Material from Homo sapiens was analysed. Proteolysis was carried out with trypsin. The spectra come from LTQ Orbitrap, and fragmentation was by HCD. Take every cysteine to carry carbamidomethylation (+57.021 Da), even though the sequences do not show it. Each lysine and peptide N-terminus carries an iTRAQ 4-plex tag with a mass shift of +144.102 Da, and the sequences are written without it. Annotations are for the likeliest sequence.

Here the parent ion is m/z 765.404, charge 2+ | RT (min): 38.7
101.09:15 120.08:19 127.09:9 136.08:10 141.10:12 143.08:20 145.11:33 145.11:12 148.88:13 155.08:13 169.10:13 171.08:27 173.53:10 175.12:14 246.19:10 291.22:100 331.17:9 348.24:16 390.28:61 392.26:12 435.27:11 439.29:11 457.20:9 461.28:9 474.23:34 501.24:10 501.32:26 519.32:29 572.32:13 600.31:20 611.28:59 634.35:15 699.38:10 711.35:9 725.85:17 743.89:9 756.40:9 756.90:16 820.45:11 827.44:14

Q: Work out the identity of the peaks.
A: 291.22 = y1, 390.28 = y2, 519.32 = y3, 634.35 = y4, 820.45 = y6, 611.28 = b4, 501.32 = y3-H2O, 756.40 = precursor-H2O++, 136.08 = immonium Y, 145.11 = cleaved tag

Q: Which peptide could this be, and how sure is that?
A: YSTDVSVDEVK [0.99]

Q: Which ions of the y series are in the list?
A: y1, y2, y3, y4 and y6.

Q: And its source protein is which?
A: Glutamate dehydrogenase 2, mitochondrial (GLUD2, P49448), residues 152 to 162 (other genes whose proteins hold it: 1).

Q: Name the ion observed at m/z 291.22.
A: The annotation at m/z 291.22 is y1, which stands for the last residue (K), charge 1+.

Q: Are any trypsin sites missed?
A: It has none.